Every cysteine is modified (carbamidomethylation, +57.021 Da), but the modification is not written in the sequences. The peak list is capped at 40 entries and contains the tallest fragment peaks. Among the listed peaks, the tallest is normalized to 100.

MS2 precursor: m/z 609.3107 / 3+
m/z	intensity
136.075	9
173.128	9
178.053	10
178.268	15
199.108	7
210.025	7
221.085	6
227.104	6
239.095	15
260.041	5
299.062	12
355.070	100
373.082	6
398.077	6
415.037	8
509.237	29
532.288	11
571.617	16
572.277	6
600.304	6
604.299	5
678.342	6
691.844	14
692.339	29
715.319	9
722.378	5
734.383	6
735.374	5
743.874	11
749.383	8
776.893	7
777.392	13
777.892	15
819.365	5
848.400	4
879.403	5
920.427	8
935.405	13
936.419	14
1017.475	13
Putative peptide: LPEYTLSQEGGPAHK[+43.0058]R (20%) / [+43.0058]-LPEYTLSQEGGPAHKR (10%)
Precursor neutral mass: 1824.910 Da
Interpreted peaks, assuming the first: 743.87 -> y13 2+, 571.62 -> y15 3+, 604.30 -> b5, 735.37 -> y13-NH3 2+, 848.40 -> y15-NH3 2+, 136.08 -> immonium Y

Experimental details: The sample comes from Mus musculus. Digested with trypsin. Which instrument and fragmentation? Orbitrap Fusion Lumos and HCD.